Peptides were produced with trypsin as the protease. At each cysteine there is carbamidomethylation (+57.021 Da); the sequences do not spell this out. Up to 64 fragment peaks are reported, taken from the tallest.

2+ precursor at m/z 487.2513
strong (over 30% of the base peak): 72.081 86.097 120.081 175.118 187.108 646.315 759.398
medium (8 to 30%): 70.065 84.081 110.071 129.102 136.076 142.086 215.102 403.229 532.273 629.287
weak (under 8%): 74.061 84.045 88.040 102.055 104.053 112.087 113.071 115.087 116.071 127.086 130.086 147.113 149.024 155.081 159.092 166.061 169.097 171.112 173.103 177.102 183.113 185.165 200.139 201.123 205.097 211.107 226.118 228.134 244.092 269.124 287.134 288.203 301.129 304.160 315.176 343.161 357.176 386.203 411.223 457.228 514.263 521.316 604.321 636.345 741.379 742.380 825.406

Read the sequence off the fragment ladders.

Given a precursor m/z of 487.2513 and a charge of 2+, the neutral mass equals 972.488 Da.

y series, reading in from the C-terminus, initial value water plus a proton (19.018):
y1 175.118: +156.100 = R
y2 304.160: +129.042 = E
y3 403.229: +99.069 = V
y4 532.273: +129.044 = E
y5 646.315: +114.042 = N
y6 759.398: +113.083 = L/I
The whole peptide (MH+) lies 214.10 above the last y ion, matching possibly D + V (order not shown)

So far the sequence reads [214.10 Da]LNEVER, with masses in place of the unread parts. L = Leu or Ile.

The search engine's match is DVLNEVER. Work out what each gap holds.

DV weighs 214.095, for the gap of 214.10.
The whole peptide comes to 972.488 Da, against 972.488 measured.

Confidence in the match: 99%
Labelled peaks: y1 = 175.12 | y2 = 304.16 | y3 = 403.23 | y4 = 532.27 | y5 = 646.32 | y6 = 759.40 | b2 = 215.10 | y2-NH3 = 287.13 | y3-NH3 = 386.20 | y4-H2O = 514.26 | y5-NH3 = 629.29 | a1 = 88.04 | a2 = 187.11 | int. LN-CO = 200.14 | int. LN = 228.13 | int. NE = 244.09 | int. NEV = 343.16 | int. LNE = 357.18 | immonium V = 72.08 | immonium E-H2O = 84.05 | immonium L/I = 86.10 | immonium E = 102.06 | immonium R-NH3 = 112.09